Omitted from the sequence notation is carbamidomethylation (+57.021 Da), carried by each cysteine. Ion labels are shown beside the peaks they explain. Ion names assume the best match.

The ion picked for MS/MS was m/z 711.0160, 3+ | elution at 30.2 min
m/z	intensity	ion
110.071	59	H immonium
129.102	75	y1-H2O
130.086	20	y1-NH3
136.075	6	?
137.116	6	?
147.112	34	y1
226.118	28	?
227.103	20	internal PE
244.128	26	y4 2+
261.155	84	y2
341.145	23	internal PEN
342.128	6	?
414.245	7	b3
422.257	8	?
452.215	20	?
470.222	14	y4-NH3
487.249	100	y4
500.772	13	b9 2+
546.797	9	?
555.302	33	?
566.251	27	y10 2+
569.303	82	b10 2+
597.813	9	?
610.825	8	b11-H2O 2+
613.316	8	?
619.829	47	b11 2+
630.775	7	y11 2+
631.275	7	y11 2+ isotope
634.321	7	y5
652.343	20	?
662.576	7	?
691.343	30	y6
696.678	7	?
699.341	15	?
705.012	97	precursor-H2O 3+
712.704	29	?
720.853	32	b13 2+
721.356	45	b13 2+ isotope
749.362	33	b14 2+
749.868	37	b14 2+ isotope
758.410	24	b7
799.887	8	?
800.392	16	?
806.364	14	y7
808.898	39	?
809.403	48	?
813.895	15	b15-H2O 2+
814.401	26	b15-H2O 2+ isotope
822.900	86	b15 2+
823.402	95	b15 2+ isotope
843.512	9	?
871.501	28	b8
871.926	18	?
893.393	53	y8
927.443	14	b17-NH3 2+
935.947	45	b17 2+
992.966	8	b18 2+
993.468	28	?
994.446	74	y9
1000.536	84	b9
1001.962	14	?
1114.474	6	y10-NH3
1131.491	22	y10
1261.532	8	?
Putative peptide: RKEGTSVLEHTSDGFPENK 99%
PTMs: none; Chemical formula: C90H143N27O33; Explained intensity: 79%; Bond coverage: 12 of 18; Taxon: Homo sapiens; Order taken from the database: R1-E3, G4-V7, P16-E17

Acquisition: Species of origin: Homo sapiens. Conditions of this sample: extract: whole proteome; method: triplex SILAC (light/medium/heavy), basic reversed-phase fractionation, Q Exactive; silac mix: light lenalidomide 1 uM, medium lenalidomide 10 uM, heavy DMSO; fraction: 16. Peptides were generated by digestion with trypsin. The method of fragmentation was HCD.